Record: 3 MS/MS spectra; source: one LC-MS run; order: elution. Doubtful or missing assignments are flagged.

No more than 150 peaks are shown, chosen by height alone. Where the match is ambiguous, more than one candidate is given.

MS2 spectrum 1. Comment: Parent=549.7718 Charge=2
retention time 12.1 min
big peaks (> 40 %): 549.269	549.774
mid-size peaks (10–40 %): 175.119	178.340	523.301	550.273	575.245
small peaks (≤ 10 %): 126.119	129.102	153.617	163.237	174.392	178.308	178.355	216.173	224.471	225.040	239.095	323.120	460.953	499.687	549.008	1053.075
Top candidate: no peptide assigned

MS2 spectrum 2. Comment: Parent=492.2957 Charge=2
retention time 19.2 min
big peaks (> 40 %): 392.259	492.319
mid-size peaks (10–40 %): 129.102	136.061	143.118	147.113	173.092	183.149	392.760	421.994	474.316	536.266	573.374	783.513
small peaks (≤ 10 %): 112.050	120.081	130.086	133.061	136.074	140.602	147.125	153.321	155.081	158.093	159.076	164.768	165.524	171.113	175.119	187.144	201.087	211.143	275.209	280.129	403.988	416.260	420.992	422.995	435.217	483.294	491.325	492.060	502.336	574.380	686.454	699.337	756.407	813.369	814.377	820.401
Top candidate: EAPLAAGVKK
Match probability: 95%
Explained intensity: 33%; Cleavages seen: 6 of 9
Labelled peaks:
147.113  y1
275.209  y2
502.336  y5
573.374  y6
686.454  y7
783.513  y8
392.259  y8++
201.087  b2
129.102  y1-H2O
130.086  y1-NH3
280.129  b3-H2O
173.092  a2
483.294  p-H2O++
392.760  y8++ 13C
574.380  y6 13C

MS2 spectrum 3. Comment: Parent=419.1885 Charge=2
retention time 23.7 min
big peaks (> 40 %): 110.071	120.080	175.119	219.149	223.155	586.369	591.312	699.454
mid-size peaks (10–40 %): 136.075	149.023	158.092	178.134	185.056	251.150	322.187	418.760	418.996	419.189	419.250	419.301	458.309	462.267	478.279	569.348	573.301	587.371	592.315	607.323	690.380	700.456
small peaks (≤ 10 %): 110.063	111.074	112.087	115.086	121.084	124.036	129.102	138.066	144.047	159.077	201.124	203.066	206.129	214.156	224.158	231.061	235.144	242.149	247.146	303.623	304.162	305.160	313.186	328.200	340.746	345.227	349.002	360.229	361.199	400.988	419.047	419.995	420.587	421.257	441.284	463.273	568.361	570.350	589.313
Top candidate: DDEGVFR
Match probability: 90%
Explained intensity: 22%; Cleavages seen: 5 of 6
Labelled peaks:
175.119  y1
322.187  y2
421.257  y3
478.279  y4
607.323  y5
304.162  y5++
231.061  b2
158.092  y1-NH3
305.160  y2-NH3
589.313  y5-H2O
203.066  a2
419.189  p++
112.087  immonium R-NH3
120.080  immonium F
121.084  immonium F 13C

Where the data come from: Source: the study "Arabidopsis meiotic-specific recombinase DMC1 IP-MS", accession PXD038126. Sample from Arabidopsis thaliana. The study searched for regulators of the meiotic recombinase DMC1 stability in Arabidopsis by anti-FLAG immunoprecipitation-mass spectrometry of DMC1-FLAG transgenic plants, with empty-vector (FLAG) plants used to remove background interactors. Candidate interactors were analysed for GO enrichment and DMC1 ubiquitination sites were mapped. Experimental condition: treatment: anti-FLAG immunoprecipitation. Proteolysis: trypsin. Data were collected with HCD fragmentation on Orbitrap Fusion Lumos.